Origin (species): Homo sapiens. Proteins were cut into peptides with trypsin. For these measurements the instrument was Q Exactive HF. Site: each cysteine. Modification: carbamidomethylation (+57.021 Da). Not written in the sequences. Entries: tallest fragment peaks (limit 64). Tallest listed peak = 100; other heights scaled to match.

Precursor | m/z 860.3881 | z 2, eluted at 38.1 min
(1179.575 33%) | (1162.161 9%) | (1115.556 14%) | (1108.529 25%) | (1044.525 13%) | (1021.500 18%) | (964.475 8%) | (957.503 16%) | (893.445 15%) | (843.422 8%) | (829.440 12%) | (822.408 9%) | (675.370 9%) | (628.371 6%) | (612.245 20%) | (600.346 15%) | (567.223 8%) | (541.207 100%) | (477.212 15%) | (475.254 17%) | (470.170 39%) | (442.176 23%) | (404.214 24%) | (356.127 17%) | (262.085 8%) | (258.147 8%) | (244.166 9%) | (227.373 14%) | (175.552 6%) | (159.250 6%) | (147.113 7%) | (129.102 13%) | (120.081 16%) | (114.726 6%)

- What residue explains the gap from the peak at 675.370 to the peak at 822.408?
  Observed difference: 147.038. Matching residue: methionine (M) with oxidation. Residue mass: 147.035.

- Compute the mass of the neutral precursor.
  1718.762 Da, which is the difference m/z − 1.00728 multiplied by 2.

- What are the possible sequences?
  (-17.03)-QPM(+15.99)NAASGAAM(+15.99)SLAGAEK, probability 0.99

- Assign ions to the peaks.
  y1 (147.113), y4 (404.214), y5 (475.254), y7 (675.370), y8 (822.408), y9 (893.445), y10 (964.475), y11 (1021.500), y12 (1108.529), y13 (1179.575), b3 (356.127), b4 (470.170), b5 (541.207), b6 (612.245), y1-18 (129.102), y2-18 (258.147), y9-64 (829.440), y11-64 (957.503), b5-64 (477.212), a4 (442.176), int. M(+15.99)N (262.085)

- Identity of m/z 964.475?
  For m/z 964.475, the assignment is y10: the last 10 residues (AAMSLAGAEK), charge 1+.

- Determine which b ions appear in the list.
  b3, b4, b5 and b6.

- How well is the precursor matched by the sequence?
  The calculated value is m/z 860.3875, and the resulting error is +0.7 ppm.

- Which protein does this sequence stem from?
  Amino acid transporter heavy chain SLC3A2 (SLC3A2, P08195), residues 123 to 140.